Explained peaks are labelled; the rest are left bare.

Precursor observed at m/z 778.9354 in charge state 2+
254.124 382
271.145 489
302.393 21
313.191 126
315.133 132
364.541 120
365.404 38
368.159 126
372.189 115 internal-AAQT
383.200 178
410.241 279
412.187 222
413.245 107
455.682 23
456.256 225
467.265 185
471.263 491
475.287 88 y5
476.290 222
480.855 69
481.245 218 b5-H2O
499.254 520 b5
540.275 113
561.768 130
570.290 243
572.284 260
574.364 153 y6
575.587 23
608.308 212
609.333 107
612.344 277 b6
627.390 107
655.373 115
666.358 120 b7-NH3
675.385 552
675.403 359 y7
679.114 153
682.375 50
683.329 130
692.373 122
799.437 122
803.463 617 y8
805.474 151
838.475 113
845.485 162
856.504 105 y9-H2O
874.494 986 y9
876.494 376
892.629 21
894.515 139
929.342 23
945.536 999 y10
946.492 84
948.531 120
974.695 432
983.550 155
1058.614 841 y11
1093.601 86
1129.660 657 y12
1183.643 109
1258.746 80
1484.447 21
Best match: DIAQALAAQTVLGSAK - 0.99
Modified residues: none
Elemental formula: C67H117N19O23
Precursor error: -0.5 ppm
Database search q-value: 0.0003
Protein match: Pyrroline-5-carboxylate reductase (CHLRE_03g154550v5, A8J7M2)
Position in protein: 276-291
Taxon: Chlamydomonas reinhardtii
Observed mass: 1555.856 Da
Residues whose order the peaks leave open: D1-Q4, L12-K16

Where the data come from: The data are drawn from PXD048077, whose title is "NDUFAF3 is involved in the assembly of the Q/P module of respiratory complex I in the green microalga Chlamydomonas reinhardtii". The sample material stems from Chlamydomonas reinhardtii. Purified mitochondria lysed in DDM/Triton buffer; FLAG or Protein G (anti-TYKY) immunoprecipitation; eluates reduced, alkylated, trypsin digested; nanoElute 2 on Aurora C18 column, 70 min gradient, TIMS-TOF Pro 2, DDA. Recorded for this sample: material: purified mitochondria; extract: immunoprecipitation eluate. The peptides result from digestion with trypsin. Data were collected on Q Exactive.